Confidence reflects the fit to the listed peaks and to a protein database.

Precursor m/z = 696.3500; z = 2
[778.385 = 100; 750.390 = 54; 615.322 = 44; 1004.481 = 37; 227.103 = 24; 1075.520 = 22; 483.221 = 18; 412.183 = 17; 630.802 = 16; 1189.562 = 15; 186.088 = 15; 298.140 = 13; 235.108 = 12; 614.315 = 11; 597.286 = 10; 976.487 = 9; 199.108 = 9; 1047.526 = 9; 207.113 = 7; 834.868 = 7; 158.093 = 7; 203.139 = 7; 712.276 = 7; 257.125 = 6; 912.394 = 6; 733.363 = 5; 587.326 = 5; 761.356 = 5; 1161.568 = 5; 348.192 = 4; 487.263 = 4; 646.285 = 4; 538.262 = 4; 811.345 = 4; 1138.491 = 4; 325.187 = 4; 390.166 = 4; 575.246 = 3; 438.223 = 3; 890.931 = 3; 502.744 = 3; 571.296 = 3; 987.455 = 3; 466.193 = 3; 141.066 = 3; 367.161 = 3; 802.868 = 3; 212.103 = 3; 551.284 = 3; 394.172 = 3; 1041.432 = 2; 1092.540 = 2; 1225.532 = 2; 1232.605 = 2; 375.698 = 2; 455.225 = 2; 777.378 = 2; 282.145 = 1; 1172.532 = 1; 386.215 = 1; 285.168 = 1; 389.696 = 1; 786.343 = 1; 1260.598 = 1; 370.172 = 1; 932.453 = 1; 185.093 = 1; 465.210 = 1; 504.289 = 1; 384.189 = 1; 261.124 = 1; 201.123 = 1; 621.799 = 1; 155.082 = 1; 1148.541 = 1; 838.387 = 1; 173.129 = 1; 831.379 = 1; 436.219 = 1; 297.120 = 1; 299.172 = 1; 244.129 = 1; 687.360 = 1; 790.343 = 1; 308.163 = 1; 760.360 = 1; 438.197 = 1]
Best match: RQTTQYPEANAL [99%]
Modified residues: none
Elemental formula: C59H94N18O21
Monoisotopic mass: 1390.6841 Da
Error: +1.0 ppm
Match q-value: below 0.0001
Peak assignments: 778.39: b6; 750.39: a6; 615.32: b5; 1004.48: b8; 227.10: internal-PE; 1075.52: b9; 483.22: internal-PEANA; 412.18: internal-PEAN; 630.80: b11(2+); 1189.56: b10; 186.09: internal-AN; 298.14: internal-PEA; 614.32: y6; 597.29: y6-NH3; 976.49: a8; 199.11: internal-PE-CO; 1047.53: a9; 158.09: internal-AN-CO; 203.14: y2; 257.13: internal-ANA; 587.33: a5; 761.36: b6-NH3; 1161.57: a10; 487.26: b4; 538.26: b9(2+); 390.17: internal-YPE; 438.22: b7(2+); 502.74: b8(2+); 987.46: b8-NH3; 1232.61: a11; 777.38: y7; 1172.53: b10-NH3; 386.22: b3; 285.17: b2; 389.70: b6(2+); 1260.60: b11; 261.12: internal-YP; 621.80: b11-H2O(2+); 299.17: y3-H2O

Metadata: A protease was not used on the sample before the peptides were measured. MS used: Q Exactive.